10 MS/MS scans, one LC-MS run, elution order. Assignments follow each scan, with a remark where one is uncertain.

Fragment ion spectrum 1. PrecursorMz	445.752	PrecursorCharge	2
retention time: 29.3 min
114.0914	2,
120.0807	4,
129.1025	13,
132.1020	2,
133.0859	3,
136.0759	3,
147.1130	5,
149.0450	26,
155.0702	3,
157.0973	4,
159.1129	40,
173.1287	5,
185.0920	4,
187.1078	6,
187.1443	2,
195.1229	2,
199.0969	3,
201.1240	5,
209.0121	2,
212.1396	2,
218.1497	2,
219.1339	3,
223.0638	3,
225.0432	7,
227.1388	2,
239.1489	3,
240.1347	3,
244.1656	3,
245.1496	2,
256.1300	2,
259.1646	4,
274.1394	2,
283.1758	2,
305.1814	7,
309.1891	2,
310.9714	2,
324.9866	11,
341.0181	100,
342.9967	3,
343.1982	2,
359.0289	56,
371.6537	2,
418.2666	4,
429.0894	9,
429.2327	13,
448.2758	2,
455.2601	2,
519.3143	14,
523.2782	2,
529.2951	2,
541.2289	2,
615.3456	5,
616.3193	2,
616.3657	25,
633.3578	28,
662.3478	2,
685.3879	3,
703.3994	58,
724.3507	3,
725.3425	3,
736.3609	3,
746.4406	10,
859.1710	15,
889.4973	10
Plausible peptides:
- GSINTLSAK (0.90)
Molecular formula: C37H67N11O14
Explained peaks:
114.0914	2 = n/a,
120.0807	4 = n/a,
129.1025	13 = y1-H2O,
132.1020	2 = n/a,
133.0859	3 = n/a,
136.0759	3 = n/a,
147.1130	5 = y1,
149.0450	26 = n/a,
155.0702	3 = n/a,
157.0973	4 = n/a,
159.1129	40 = n/a,
173.1287	5 = n/a,
185.0920	4 = n/a,
187.1078	6 = n/a,
187.1443	2 = n/a,
195.1229	2 = n/a,
199.0969	3 = n/a,
201.1240	5 = y2-NH3,
209.0121	2 = n/a,
212.1396	2 = n/a,
218.1497	2 = y2,
219.1339	3 = n/a,
223.0638	3 = n/a,
225.0432	7 = n/a,
227.1388	2 = n/a,
239.1489	3 = n/a,
240.1347	3 = b3-H2O,
244.1656	3 = n/a,
245.1496	2 = n/a,
256.1300	2 = n/a,
259.1646	4 = n/a,
274.1394	2 = n/a,
283.1758	2 = n/a,
305.1814	7 = y3,
309.1891	2 = n/a,
310.9714	2 = n/a,
324.9866	11 = n/a,
341.0181	100 = n/a,
342.9967	3 = n/a,
343.1982	2 = n/a,
359.0289	56 = n/a,
371.6537	2 = n/a,
418.2666	4 = y4,
429.0894	9 = n/a,
429.2327	13 = n/a,
448.2758	2 = n/a,
455.2601	2 = n/a,
519.3143	14 = y5,
523.2782	2 = n/a,
529.2951	2 = n/a,
541.2289	2 = n/a,
615.3456	5 = y6-H2O,
616.3193	2 = n/a,
616.3657	25 = n/a,
633.3578	28 = y6,
662.3478	2 = n/a,
685.3879	3 = n/a,
703.3994	58 = n/a,
724.3507	3 = n/a,
725.3425	3 = n/a,
736.3609	3 = n/a,
746.4406	10 = y7,
859.1710	15 = n/a,
889.4973	10 = n/a

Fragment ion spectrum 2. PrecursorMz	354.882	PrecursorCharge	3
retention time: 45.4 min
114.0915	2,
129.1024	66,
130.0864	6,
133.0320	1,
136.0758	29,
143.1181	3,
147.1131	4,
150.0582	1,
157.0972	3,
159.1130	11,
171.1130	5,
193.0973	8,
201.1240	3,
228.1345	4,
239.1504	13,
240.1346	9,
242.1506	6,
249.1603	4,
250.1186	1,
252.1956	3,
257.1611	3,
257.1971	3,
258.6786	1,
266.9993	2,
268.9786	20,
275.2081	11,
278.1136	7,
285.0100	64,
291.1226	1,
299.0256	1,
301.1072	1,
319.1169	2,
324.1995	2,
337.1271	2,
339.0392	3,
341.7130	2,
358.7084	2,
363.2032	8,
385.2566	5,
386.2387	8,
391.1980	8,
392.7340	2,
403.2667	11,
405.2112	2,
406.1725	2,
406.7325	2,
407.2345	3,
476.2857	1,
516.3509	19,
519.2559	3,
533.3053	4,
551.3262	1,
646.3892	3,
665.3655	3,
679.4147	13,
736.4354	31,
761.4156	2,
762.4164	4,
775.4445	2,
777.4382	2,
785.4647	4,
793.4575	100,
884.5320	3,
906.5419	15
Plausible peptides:
- GVLGGYIQKK (0.99)
Molecular formula: C49H83N13O13
Explained peaks:
114.0915	2 = n/a,
129.1024	66 = a2,
130.0864	6 = y1-NH3,
133.0320	1 = n/a,
136.0758	29 = imm(Y),
143.1181	3 = LG-CO internal,
147.1131	4 = y1,
150.0582	1 = n/a,
157.0972	3 = b2,
159.1130	11 = n/a,
171.1130	5 = LG internal,
193.0973	8 = n/a,
201.1240	3 = n/a,
228.1345	4 = LGG internal,
239.1504	13 = n/a,
240.1346	9 = n/a,
242.1506	6 = IQ internal,
249.1603	4 = n/a,
250.1186	1 = n/a,
252.1956	3 = n/a,
257.1611	3 = QK internal,
257.1971	3 = y2-H2O,
258.6786	1 = y4^2,
266.9993	2 = n/a,
268.9786	20 = n/a,
275.2081	11 = y2,
278.1136	7 = GGY internal,
285.0100	64 = n/a,
291.1226	1 = n/a,
299.0256	1 = n/a,
301.1072	1 = n/a,
319.1169	2 = n/a,
324.1995	2 = n/a,
337.1271	2 = n/a,
339.0392	3 = n/a,
341.7130	2 = n/a,
358.7084	2 = n/a,
363.2032	8 = n/a,
385.2566	5 = y3-H2O,
386.2387	8 = y3-NH3,
391.1980	8 = LGGY internal,
392.7340	2 = n/a,
403.2667	11 = y3,
405.2112	2 = YIQ internal,
406.1725	2 = n/a,
406.7325	2 = n/a,
407.2345	3 = n/a,
476.2857	1 = n/a,
516.3509	19 = y4,
519.2559	3 = n/a,
533.3053	4 = YIQK internal,
551.3262	1 = n/a,
646.3892	3 = n/a,
665.3655	3 = n/a,
679.4147	13 = y5,
736.4354	31 = y6,
761.4156	2 = n/a,
762.4164	4 = n/a,
775.4445	2 = n/a,
777.4382	2 = n/a,
785.4647	4 = n/a,
793.4575	100 = y7,
884.5320	3 = n/a,
906.5419	15 = y8

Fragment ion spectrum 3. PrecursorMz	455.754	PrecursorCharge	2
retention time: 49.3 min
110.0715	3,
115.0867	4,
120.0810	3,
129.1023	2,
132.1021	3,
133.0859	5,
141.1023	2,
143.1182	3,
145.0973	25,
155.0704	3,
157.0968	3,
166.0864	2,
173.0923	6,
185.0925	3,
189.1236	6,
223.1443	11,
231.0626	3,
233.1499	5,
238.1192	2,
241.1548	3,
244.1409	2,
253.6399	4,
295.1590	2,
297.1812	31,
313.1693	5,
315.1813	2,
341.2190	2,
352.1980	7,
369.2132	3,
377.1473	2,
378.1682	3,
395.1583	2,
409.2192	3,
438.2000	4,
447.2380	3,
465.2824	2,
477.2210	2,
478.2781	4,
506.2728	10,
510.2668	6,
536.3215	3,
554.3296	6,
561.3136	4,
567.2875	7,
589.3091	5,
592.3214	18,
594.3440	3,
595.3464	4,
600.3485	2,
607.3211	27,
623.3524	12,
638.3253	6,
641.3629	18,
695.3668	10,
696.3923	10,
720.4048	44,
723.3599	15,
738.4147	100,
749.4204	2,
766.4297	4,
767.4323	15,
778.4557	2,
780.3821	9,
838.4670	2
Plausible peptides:
- TAPSALHTL (0.95)
Molecular formula: C40H67N11O13
Explained peaks:
110.0715	3 = imm(H),
115.0867	4 = n/a,
120.0810	3 = n/a,
129.1023	2 = n/a,
132.1021	3 = y1,
133.0859	5 = n/a,
141.1023	2 = n/a,
143.1182	3 = n/a,
145.0973	25 = a2,
155.0704	3 = n/a,
157.0968	3 = PS-CO internal,
166.0864	2 = n/a,
173.0923	6 = b2,
185.0925	3 = PS internal,
189.1236	6 = n/a,
223.1443	11 = n/a,
231.0626	3 = n/a,
233.1499	5 = y2,
238.1192	2 = n/a,
241.1548	3 = n/a,
244.1409	2 = n/a,
253.6399	4 = n/a,
295.1590	2 = n/a,
297.1812	31 = n/a,
313.1693	5 = n/a,
315.1813	2 = n/a,
341.2190	2 = n/a,
352.1980	7 = y3-H2O,
369.2132	3 = PSAL internal,
377.1473	2 = n/a,
378.1682	3 = n/a,
395.1583	2 = n/a,
409.2192	3 = SALH internal,
438.2000	4 = n/a,
447.2380	3 = parent-NH3^2,
465.2824	2 = y4-H2O,
477.2210	2 = n/a,
478.2781	4 = n/a,
506.2728	10 = PSALH internal,
510.2668	6 = n/a,
536.3215	3 = y5-H2O,
554.3296	6 = y5,
561.3136	4 = n/a,
567.2875	7 = n/a,
589.3091	5 = n/a,
592.3214	18 = n/a,
594.3440	3 = n/a,
595.3464	4 = n/a,
600.3485	2 = n/a,
607.3211	27 = PSALHT internal,
623.3524	12 = y6-H2O,
638.3253	6 = n/a,
641.3629	18 = y6,
695.3668	10 = n/a,
696.3923	10 = n/a,
720.4048	44 = y7-H2O,
723.3599	15 = n/a,
738.4147	100 = y7,
749.4204	2 = n/a,
766.4297	4 = n/a,
767.4323	15 = n/a,
778.4557	2 = n/a,
780.3821	9 = n/a,
838.4670	2 = n/a

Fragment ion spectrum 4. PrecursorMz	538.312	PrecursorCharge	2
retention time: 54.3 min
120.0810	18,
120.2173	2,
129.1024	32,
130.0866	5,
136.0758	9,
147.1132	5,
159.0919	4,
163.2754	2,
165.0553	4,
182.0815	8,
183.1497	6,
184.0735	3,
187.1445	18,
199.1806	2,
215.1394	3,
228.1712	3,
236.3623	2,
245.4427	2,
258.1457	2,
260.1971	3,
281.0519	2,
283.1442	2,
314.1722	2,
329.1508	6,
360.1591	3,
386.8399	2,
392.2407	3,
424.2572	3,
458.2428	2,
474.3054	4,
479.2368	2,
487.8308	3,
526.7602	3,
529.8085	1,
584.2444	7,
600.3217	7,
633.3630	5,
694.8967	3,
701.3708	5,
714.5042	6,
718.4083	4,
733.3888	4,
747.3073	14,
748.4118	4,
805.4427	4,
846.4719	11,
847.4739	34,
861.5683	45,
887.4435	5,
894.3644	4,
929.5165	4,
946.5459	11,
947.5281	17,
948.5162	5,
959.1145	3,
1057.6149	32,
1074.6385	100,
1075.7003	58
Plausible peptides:
- KTISEAWIK (0.90)
Molecular formula: C50H82N12O14
Explained peaks:
120.0810	18 = n/a,
120.2173	2 = n/a,
129.1024	32 = y1-H2O,
130.0866	5 = y1-NH3,
136.0758	9 = n/a,
147.1132	5 = y1,
159.0919	4 = imm(W),
163.2754	2 = n/a,
165.0553	4 = n/a,
182.0815	8 = n/a,
183.1497	6 = n/a,
184.0735	3 = n/a,
187.1445	18 = n/a,
199.1806	2 = n/a,
215.1394	3 = n/a,
228.1712	3 = n/a,
236.3623	2 = n/a,
245.4427	2 = n/a,
258.1457	2 = n/a,
260.1971	3 = y2,
281.0519	2 = n/a,
283.1442	2 = n/a,
314.1722	2 = n/a,
329.1508	6 = n/a,
360.1591	3 = n/a,
386.8399	2 = n/a,
392.2407	3 = n/a,
424.2572	3 = n/a,
458.2428	2 = n/a,
474.3054	4 = n/a,
479.2368	2 = n/a,
487.8308	3 = n/a,
526.7602	3 = n/a,
529.8085	1 = n/a,
584.2444	7 = n/a,
600.3217	7 = n/a,
633.3630	5 = n/a,
694.8967	3 = n/a,
701.3708	5 = n/a,
714.5042	6 = n/a,
718.4083	4 = n/a,
733.3888	4 = y6,
747.3073	14 = n/a,
748.4118	4 = n/a,
805.4427	4 = n/a,
846.4719	11 = y7,
847.4739	34 = n/a,
861.5683	45 = n/a,
887.4435	5 = n/a,
894.3644	4 = n/a,
929.5165	4 = b8,
946.5459	11 = n/a,
947.5281	17 = y8,
948.5162	5 = n/a,
959.1145	3 = n/a,
1057.6149	32 = n/a,
1074.6385	100 = n/a,
1075.7003	58 = n/a

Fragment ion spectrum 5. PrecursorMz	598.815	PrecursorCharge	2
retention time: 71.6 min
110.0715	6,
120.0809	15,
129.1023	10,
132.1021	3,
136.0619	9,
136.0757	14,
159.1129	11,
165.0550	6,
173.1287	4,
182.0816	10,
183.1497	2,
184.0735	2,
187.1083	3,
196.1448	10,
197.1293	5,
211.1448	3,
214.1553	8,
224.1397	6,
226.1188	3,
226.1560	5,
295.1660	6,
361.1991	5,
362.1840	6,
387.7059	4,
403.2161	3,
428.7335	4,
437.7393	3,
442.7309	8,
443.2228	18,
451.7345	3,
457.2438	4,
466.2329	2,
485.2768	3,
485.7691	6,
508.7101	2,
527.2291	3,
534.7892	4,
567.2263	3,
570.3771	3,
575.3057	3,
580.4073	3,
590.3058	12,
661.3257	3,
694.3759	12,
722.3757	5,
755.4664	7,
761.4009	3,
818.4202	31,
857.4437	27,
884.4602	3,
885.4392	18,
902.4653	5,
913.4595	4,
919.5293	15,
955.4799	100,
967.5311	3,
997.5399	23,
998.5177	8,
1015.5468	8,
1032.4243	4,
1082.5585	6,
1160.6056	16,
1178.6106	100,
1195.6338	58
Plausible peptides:
- QLHGRFYLY (0.99)
Molecular formula: C58H81N15O13
Explained peaks:
110.0715	6 = imm(H),
120.0809	15 = imm(F),
129.1023	10 = n/a,
132.1021	3 = n/a,
136.0619	9 = n/a,
136.0757	14 = imm(Y),
159.1129	11 = n/a,
165.0550	6 = n/a,
173.1287	4 = n/a,
182.0816	10 = y1,
183.1497	2 = n/a,
184.0735	2 = n/a,
187.1083	3 = n/a,
196.1448	10 = n/a,
197.1293	5 = n/a,
211.1448	3 = n/a,
214.1553	8 = a2,
224.1397	6 = b2-H2O,
226.1188	3 = n/a,
226.1560	5 = n/a,
295.1660	6 = y2,
361.1991	5 = b3-H2O,
362.1840	6 = b3-NH3,
387.7059	4 = n/a,
403.2161	3 = n/a,
428.7335	4 = n/a,
437.7393	3 = n/a,
442.7309	8 = b7-H2O^2,
443.2228	18 = b7-NH3^2,
451.7345	3 = b7^2,
457.2438	4 = n/a,
466.2329	2 = n/a,
485.2768	3 = n/a,
485.7691	6 = n/a,
508.7101	2 = n/a,
527.2291	3 = n/a,
534.7892	4 = y8^2,
567.2263	3 = n/a,
570.3771	3 = n/a,
575.3057	3 = b5-NH3,
580.4073	3 = n/a,
590.3058	12 = parent-NH3^2,
661.3257	3 = n/a,
694.3759	12 = n/a,
722.3757	5 = b6-NH3,
755.4664	7 = n/a,
761.4009	3 = y5,
818.4202	31 = y6,
857.4437	27 = n/a,
884.4602	3 = b7-H2O,
885.4392	18 = b7-NH3,
902.4653	5 = b7,
913.4595	4 = n/a,
919.5293	15 = n/a,
955.4799	100 = y7,
967.5311	3 = n/a,
997.5399	23 = b8-H2O,
998.5177	8 = b8-NH3,
1015.5468	8 = b8,
1032.4243	4 = n/a,
1082.5585	6 = n/a,
1160.6056	16 = n/a,
1178.6106	100 = n/a,
1195.6338	58 = n/a

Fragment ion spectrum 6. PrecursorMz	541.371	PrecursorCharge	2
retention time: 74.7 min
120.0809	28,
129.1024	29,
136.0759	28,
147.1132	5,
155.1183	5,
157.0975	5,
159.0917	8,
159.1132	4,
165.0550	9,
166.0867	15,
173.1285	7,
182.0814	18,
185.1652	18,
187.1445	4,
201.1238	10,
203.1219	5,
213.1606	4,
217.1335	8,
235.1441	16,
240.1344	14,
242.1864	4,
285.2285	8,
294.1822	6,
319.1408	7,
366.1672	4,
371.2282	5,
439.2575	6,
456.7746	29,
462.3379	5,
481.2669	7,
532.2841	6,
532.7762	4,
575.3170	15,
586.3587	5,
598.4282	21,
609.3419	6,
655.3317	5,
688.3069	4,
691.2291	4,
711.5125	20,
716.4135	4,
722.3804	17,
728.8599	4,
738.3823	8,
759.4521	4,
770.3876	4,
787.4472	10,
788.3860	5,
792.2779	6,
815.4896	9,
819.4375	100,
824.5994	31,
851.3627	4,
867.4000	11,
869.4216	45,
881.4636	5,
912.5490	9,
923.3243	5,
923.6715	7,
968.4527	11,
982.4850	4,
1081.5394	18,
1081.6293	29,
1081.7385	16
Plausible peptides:
- ASVILPILKK (0.90)
Molecular formula: C52H96N12O12
Explained peaks:
120.0809	28 = n/a,
129.1024	29 = y1-H2O,
136.0759	28 = n/a,
147.1132	5 = y1,
155.1183	5 = n/a,
157.0975	5 = n/a,
159.0917	8 = n/a,
159.1132	4 = n/a,
165.0550	9 = n/a,
166.0867	15 = n/a,
173.1285	7 = n/a,
182.0814	18 = n/a,
185.1652	18 = n/a,
187.1445	4 = n/a,
201.1238	10 = n/a,
203.1219	5 = n/a,
213.1606	4 = n/a,
217.1335	8 = n/a,
235.1441	16 = n/a,
240.1344	14 = b3-H2O,
242.1864	4 = n/a,
285.2285	8 = n/a,
294.1822	6 = n/a,
319.1408	7 = n/a,
366.1672	4 = n/a,
371.2282	5 = b4,
439.2575	6 = n/a,
456.7746	29 = n/a,
462.3379	5 = y8^2,
481.2669	7 = n/a,
532.2841	6 = n/a,
532.7762	4 = n/a,
575.3170	15 = n/a,
586.3587	5 = n/a,
598.4282	21 = y5,
609.3419	6 = n/a,
655.3317	5 = n/a,
688.3069	4 = n/a,
691.2291	4 = n/a,
711.5125	20 = y6,
716.4135	4 = n/a,
722.3804	17 = n/a,
728.8599	4 = n/a,
738.3823	8 = n/a,
759.4521	4 = n/a,
770.3876	4 = n/a,
787.4472	10 = n/a,
788.3860	5 = n/a,
792.2779	6 = n/a,
815.4896	9 = n/a,
819.4375	100 = n/a,
824.5994	31 = y7,
851.3627	4 = n/a,
867.4000	11 = n/a,
869.4216	45 = n/a,
881.4636	5 = n/a,
912.5490	9 = n/a,
923.3243	5 = n/a,
923.6715	7 = y8,
968.4527	11 = n/a,
982.4850	4 = n/a,
1081.5394	18 = n/a,
1081.6293	29 = n/a,
1081.7385	16 = parent

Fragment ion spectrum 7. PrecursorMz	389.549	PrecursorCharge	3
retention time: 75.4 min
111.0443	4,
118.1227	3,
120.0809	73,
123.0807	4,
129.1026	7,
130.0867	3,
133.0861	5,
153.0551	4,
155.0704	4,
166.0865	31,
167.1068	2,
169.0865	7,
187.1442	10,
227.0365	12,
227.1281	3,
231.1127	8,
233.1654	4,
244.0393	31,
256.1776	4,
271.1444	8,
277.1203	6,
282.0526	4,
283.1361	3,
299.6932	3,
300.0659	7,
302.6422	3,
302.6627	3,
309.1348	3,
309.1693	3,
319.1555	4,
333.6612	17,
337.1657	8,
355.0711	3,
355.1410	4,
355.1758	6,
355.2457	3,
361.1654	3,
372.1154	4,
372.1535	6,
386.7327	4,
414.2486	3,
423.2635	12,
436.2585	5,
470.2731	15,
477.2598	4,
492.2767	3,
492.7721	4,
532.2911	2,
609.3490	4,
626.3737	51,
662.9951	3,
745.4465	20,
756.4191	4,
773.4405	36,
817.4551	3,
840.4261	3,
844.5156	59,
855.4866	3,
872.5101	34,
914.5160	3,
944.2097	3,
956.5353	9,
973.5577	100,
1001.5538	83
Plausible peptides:
- RVVDRFVEF (0.99)
Molecular formula: C54H83N15O14
Explained peaks:
111.0443	4 = n/a,
118.1227	3 = n/a,
120.0809	73 = b2-NH3^2,
123.0807	4 = n/a,
129.1026	7 = n/a,
130.0867	3 = n/a,
133.0861	5 = n/a,
153.0551	4 = n/a,
155.0704	4 = n/a,
166.0865	31 = y1,
167.1068	2 = n/a,
169.0865	7 = n/a,
187.1442	10 = n/a,
227.0365	12 = n/a,
227.1281	3 = b4-NH3^2,
231.1127	8 = n/a,
233.1654	4 = n/a,
244.0393	31 = n/a,
256.1776	4 = b2,
271.1444	8 = n/a,
277.1203	6 = y2-H2O,
282.0526	4 = n/a,
283.1361	3 = n/a,
299.6932	3 = n/a,
300.0659	7 = n/a,
302.6422	3 = n/a,
302.6627	3 = n/a,
309.1348	3 = n/a,
309.1693	3 = n/a,
319.1555	4 = n/a,
333.6612	17 = n/a,
337.1657	8 = n/a,
355.0711	3 = n/a,
355.1410	4 = n/a,
355.1758	6 = n/a,
355.2457	3 = b3,
361.1654	3 = n/a,
372.1154	4 = n/a,
372.1535	6 = n/a,
386.7327	4 = n/a,
414.2486	3 = n/a,
423.2635	12 = n/a,
436.2585	5 = n/a,
470.2731	15 = b4,
477.2598	4 = n/a,
492.2767	3 = b8-H2O^2,
492.7721	4 = b8-NH3^2,
532.2911	2 = RFVE internal,
609.3490	4 = b5-NH3,
626.3737	51 = b5,
662.9951	3 = n/a,
745.4465	20 = a6,
756.4191	4 = b6-NH3,
773.4405	36 = b6,
817.4551	3 = n/a,
840.4261	3 = n/a,
844.5156	59 = a7,
855.4866	3 = b7-NH3,
872.5101	34 = b7,
914.5160	3 = n/a,
944.2097	3 = n/a,
956.5353	9 = n/a,
973.5577	100 = a8,
1001.5538	83 = b8

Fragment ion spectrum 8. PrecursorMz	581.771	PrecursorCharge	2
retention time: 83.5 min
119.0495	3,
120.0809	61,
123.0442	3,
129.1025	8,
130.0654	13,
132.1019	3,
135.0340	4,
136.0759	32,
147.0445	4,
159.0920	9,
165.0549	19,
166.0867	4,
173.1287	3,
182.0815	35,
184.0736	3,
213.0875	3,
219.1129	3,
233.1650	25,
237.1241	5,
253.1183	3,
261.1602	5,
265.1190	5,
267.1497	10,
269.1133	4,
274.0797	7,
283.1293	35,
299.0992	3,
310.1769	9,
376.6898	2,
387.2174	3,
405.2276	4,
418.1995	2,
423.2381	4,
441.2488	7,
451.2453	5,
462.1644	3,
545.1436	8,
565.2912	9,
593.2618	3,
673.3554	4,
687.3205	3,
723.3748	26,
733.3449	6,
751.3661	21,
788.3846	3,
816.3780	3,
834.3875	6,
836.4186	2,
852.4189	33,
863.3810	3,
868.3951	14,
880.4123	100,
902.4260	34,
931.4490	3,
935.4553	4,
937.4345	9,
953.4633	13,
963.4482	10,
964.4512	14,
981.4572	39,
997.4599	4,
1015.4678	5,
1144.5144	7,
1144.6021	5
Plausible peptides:
- FFRNWETY (0.98)
Molecular formula: C57H71N13O14
Explained peaks:
119.0495	3 = n/a,
120.0809	61 = imm(F),
123.0442	3 = n/a,
129.1025	8 = n/a,
130.0654	13 = n/a,
132.1019	3 = n/a,
135.0340	4 = n/a,
136.0759	32 = imm(Y),
147.0445	4 = n/a,
159.0920	9 = imm(W),
165.0549	19 = n/a,
166.0867	4 = n/a,
173.1287	3 = n/a,
182.0815	35 = y1,
184.0736	3 = n/a,
213.0875	3 = n/a,
219.1129	3 = n/a,
233.1650	25 = n/a,
237.1241	5 = n/a,
253.1183	3 = n/a,
261.1602	5 = n/a,
265.1190	5 = y2-H2O,
267.1497	10 = a2,
269.1133	4 = n/a,
274.0797	7 = n/a,
283.1293	35 = y2,
299.0992	3 = n/a,
310.1769	9 = n/a,
376.6898	2 = n/a,
387.2174	3 = n/a,
405.2276	4 = n/a,
418.1995	2 = n/a,
423.2381	4 = n/a,
441.2488	7 = n/a,
451.2453	5 = b3,
462.1644	3 = n/a,
545.1436	8 = n/a,
565.2912	9 = b4,
593.2618	3 = n/a,
673.3554	4 = n/a,
687.3205	3 = n/a,
723.3748	26 = a5,
733.3449	6 = n/a,
751.3661	21 = b5,
788.3846	3 = n/a,
816.3780	3 = n/a,
834.3875	6 = n/a,
836.4186	2 = n/a,
852.4189	33 = a6,
863.3810	3 = b6-NH3,
868.3951	14 = y6,
880.4123	100 = b6,
902.4260	34 = n/a,
931.4490	3 = n/a,
935.4553	4 = n/a,
937.4345	9 = n/a,
953.4633	13 = a7,
963.4482	10 = b7-H2O,
964.4512	14 = n/a,
981.4572	39 = b7,
997.4599	4 = y7-H2O,
1015.4678	5 = y7,
1144.5144	7 = n/a,
1144.6021	5 = n/a

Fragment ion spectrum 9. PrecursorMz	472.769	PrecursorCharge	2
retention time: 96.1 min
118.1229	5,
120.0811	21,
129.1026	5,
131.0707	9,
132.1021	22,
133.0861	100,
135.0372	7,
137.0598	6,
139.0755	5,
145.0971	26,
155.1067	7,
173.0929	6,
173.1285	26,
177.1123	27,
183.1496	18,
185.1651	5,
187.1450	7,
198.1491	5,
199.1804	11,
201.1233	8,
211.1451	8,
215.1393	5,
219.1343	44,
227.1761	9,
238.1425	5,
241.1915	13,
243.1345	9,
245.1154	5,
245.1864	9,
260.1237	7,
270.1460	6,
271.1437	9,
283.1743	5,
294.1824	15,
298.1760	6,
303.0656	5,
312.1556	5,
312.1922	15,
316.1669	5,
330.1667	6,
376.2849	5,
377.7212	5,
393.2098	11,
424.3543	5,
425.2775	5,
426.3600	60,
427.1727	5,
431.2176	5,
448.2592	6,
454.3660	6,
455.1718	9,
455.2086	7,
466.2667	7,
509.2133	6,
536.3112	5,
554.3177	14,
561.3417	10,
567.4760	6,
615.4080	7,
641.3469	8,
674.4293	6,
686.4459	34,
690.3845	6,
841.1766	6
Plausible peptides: unknown

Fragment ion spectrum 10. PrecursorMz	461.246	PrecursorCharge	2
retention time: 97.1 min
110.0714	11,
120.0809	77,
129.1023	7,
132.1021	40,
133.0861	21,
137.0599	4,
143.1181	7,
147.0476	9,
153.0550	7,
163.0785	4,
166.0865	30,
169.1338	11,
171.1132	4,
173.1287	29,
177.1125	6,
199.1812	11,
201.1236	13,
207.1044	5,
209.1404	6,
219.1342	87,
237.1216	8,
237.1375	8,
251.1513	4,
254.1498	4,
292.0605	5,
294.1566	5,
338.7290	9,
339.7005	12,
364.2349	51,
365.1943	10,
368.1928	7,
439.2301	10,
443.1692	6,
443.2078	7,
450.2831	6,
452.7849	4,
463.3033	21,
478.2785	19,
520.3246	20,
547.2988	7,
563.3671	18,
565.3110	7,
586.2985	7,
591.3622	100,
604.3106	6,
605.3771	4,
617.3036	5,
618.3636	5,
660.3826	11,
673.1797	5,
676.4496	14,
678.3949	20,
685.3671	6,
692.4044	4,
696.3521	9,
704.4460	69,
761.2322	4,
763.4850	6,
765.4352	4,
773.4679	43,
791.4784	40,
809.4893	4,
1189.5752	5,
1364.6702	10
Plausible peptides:
- PVAGNFVAF (0.65)
- VAFPVGNAF (0.15)
The fragments do not clearly separate these candidates.
Explained peaks for the first candidate:
110.0714	11 = n/a,
120.0809	77 = imm(F),
129.1023	7 = n/a,
132.1021	40 = n/a,
133.0861	21 = n/a,
137.0599	4 = n/a,
143.1181	7 = n/a,
147.0476	9 = n/a,
153.0550	7 = n/a,
163.0785	4 = n/a,
166.0865	30 = y1,
169.1338	11 = a2,
171.1132	4 = n/a,
173.1287	29 = n/a,
177.1125	6 = n/a,
199.1812	11 = n/a,
201.1236	13 = n/a,
207.1044	5 = n/a,
209.1404	6 = n/a,
219.1342	87 = n/a,
237.1216	8 = y2,
237.1375	8 = n/a,
251.1513	4 = n/a,
254.1498	4 = n/a,
292.0605	5 = n/a,
294.1566	5 = n/a,
338.7290	9 = n/a,
339.7005	12 = n/a,
364.2349	51 = n/a,
365.1943	10 = n/a,
368.1928	7 = n/a,
439.2301	10 = b5,
443.1692	6 = n/a,
443.2078	7 = n/a,
450.2831	6 = n/a,
452.7849	4 = n/a,
463.3033	21 = n/a,
478.2785	19 = n/a,
520.3246	20 = n/a,
547.2988	7 = n/a,
563.3671	18 = n/a,
565.3110	7 = n/a,
586.2985	7 = b6,
591.3622	100 = n/a,
604.3106	6 = n/a,
605.3771	4 = n/a,
617.3036	5 = n/a,
618.3636	5 = n/a,
660.3826	11 = n/a,
673.1797	5 = n/a,
676.4496	14 = n/a,
678.3949	20 = n/a,
685.3671	6 = b7,
692.4044	4 = n/a,
696.3521	9 = n/a,
704.4460	69 = n/a,
761.2322	4 = n/a,
763.4850	6 = n/a,
765.4352	4 = n/a,
773.4679	43 = n/a,
791.4784	40 = n/a,
809.4893	4 = n/a,
1189.5752	5 = n/a,
1364.6702	10 = n/a

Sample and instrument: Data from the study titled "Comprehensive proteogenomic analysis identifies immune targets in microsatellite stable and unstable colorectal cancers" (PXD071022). Sample origin: Homo sapiens. The sample: material: primary tumor tissue (colon); clinical group: colorectal adenocarcinoma; extract: HLA class I peptides (W6/32 immunoprecipitation). Note that the peptides were measured with no protease digestion. Spectra from Orbitrap Ascend.